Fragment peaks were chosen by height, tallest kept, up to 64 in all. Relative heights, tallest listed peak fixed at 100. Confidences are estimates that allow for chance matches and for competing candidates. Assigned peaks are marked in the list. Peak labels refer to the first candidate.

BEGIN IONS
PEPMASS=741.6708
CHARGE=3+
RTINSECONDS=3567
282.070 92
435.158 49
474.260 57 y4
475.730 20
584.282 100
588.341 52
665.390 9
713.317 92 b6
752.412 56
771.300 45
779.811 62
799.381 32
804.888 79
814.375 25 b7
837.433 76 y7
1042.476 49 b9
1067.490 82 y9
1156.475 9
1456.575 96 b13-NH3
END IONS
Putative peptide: DPFQQPTLDNDDSYLGELR
Reliability: 90%
Close rivals: nothing close
Bond coverage: 6 of 18
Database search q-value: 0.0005
Precursor neutral mass: 2221.991 Da

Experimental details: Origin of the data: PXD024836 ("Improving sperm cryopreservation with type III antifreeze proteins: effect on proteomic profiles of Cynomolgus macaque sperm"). Sample details: organism: Macaca fascicularis; material: sperm. The digest was prepared with trypsin. Acquisition instrument: timsTOF Pro.